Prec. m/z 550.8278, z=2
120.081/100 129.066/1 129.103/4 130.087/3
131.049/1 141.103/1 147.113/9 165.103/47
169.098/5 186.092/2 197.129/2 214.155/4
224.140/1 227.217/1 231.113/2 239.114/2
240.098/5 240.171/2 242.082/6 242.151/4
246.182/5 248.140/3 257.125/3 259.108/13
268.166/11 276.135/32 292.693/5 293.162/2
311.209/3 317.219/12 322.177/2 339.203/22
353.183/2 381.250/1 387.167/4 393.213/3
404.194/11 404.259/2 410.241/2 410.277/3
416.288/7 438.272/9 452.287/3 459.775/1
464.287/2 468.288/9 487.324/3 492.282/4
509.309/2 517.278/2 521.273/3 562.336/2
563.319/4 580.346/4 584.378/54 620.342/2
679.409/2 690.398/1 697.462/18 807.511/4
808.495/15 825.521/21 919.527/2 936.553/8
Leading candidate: FQQLPAVAVK - 99%
PTMs: none
Molecular formula: C52H85N13O13
Error: +1.9 ppm
Cleavages seen: 8 of 9
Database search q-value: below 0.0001
Measured neutral mass: 1099.641 Da
Order not fixed by the main ion series: F1-Q2
Peak annotations: y1 = 147.113, y2 = 246.182, y3 = 317.219, y4 = 416.288, y5 = 487.324, y6 = 584.378, y6 2+ = 292.693, y7 = 697.462, y8 = 825.521, b2 = 276.135, b3 = 404.194, b4 = 517.278, y1-H2O = 129.103, y1-NH3 = 130.087, y8-NH3 = 808.495, y9-NH3 = 936.553, b2-NH3 = 259.108, b3-NH3 = 387.167, a2 = 248.140, int PA-CO = 141.103, int PA = 169.098, int QL-CO = 214.155, int QL = 242.151, int QQ = 257.125, int PAV = 268.166, int QLP = 339.203, int LPAV = 381.250, int QLPA = 410.241, int PAVAV = 438.272, immonium F = 120.081

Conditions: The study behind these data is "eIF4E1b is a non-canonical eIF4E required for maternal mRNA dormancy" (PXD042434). The sample was taken from Danio rerio. Peptides were produced with trypsin as the protease. Fragmentation: HCD.